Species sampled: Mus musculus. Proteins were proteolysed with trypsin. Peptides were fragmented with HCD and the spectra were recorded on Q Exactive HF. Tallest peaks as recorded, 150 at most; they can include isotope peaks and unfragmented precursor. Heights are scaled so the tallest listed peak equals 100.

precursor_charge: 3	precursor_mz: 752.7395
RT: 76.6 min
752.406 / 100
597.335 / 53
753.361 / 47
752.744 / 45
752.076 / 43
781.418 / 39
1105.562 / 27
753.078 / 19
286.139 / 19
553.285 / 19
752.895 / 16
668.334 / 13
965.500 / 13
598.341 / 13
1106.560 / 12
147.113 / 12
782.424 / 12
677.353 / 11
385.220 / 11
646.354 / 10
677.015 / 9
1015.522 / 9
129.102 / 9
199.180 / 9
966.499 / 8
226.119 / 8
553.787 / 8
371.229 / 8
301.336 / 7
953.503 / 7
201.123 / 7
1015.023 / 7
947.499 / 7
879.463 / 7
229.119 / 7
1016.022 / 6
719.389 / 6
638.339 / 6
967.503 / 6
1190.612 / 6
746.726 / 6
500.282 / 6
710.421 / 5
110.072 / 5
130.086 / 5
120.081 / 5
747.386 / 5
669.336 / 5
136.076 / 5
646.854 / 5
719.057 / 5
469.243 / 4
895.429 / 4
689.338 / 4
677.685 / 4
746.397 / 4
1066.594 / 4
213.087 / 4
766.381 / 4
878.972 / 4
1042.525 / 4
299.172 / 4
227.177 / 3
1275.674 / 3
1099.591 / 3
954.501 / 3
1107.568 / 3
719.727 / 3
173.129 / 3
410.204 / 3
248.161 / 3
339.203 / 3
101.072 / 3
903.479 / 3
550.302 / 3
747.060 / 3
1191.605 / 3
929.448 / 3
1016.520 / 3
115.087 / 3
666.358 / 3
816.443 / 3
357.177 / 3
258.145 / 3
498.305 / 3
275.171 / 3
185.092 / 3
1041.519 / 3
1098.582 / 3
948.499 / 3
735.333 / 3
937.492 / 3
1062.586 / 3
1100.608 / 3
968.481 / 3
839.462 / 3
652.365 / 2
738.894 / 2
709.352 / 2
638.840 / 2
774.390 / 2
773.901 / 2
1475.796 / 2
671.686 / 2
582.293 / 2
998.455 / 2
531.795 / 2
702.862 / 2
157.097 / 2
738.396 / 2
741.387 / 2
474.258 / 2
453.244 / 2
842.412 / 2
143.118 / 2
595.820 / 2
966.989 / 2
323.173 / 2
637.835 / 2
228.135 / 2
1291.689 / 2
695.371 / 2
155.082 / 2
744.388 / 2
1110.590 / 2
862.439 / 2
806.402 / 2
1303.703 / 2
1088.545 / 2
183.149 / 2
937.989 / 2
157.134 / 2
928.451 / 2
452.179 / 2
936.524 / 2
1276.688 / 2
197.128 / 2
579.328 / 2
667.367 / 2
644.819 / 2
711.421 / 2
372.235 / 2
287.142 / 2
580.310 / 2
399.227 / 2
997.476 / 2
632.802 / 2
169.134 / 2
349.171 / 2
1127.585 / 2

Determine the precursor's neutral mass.
2255.197 Da [(m/z − 1.00728) × 3].

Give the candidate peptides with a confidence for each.
RLDPDAIPSPQLNELPPQQK 0.99

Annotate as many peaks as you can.
y5 (597.335), b7 (781.418), b6 (668.334), b9 (965.500), y5 isotope (598.341), y1 (147.113), b7 isotope (782.424), b3 (385.220), y11++ (646.354), y1-H2O (129.102), b9 isotope (966.499), int. PQ (226.119), y8 (953.503), int. LD-CO (201.123), b9-H2O (947.499), y16-NH3++ (879.463), int. LD (229.119), b9 2nd isotope (967.503), b11 (1190.612), y4 (500.282), y6 (710.421), y1-NH3 (130.086), b6 isotope (669.336), y11++ isotope (646.854), y9 (1066.594), int. DP (213.087), b16++ (878.972), y5++ (299.172), y8 isotope (954.501), int. PSPQ (410.204), int. PQL (339.203), Imm-Q (101.072), b11 isotope (1191.605), int. LNE (357.177), y2-NH3 (258.145), y2 (275.171), int. PS (185.092), b9-H2O isotope (948.499), y7 (839.462), b12++ (652.365), y13++ isotope (738.894), b14++ (773.901), y13 (1475.796), int. PS-CO (157.097), y13++ (738.396), b9-H2O++ (474.258), int. PQLN (453.244), b11++ (595.820), int. PPQ (323.173), y11-NH3++ (637.835), int. LN (228.135), y11 (1291.689), int. PQLNEL (695.371), b12 (1303.703), y6 isotope (711.421), y5-NH3 (580.310)

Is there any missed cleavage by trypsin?
Count: 1. Location: after R1.

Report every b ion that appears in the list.
b3, b6, b7, b9, b11, b12, b14 and b16.

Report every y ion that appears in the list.
y1, y2, y4, y5, y6, y7, y8, y9, y11 and y13.